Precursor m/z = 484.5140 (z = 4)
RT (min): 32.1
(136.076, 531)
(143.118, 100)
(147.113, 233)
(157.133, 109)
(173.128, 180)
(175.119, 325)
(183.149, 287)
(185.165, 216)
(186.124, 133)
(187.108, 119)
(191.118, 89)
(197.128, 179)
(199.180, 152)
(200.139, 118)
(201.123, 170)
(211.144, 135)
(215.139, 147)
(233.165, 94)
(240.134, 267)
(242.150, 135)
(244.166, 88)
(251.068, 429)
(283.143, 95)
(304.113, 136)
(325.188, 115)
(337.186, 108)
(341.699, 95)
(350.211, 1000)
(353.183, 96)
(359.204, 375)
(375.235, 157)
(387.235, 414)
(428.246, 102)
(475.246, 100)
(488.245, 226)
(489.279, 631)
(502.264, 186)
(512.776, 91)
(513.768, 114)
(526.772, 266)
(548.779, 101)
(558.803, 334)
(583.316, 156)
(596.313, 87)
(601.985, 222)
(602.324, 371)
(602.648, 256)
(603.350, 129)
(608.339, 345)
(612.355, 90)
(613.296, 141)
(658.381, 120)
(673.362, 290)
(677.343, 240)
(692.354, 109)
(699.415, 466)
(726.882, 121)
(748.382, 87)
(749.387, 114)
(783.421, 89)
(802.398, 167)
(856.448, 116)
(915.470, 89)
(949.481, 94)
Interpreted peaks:
175.119 y1
242.150 b2
337.186 y6(2+)
353.183 b3-NH3
359.204 y3
475.246 y8(2+)
488.245 y4
548.779 y9(2+)
558.803 b9-NH3(2+)
613.296 y10(2+)
673.362 y6
677.343 y11(2+)
726.882 y12(2+)
783.421 y13(2+)
802.398 y7
949.481 y8
Peptide: IQQLVKEFFEGKEPSR - 0.99
Calculated mass: 1934.0262 Da
Matched intensity: 23%
Protein match: Endoplasmic reticulum chaperone BIP (Q5FB18)
Location: 378-393
Precursor neutral mass: 1934.027 Da

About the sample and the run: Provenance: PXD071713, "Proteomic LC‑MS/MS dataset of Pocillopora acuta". Organism of origin: Pocillopora acuta. Sample conditions: material: whole larvae (pool of 10); time: planula larva. Digest: trypsin. These are HCD spectra acquired on Q Exactive HF.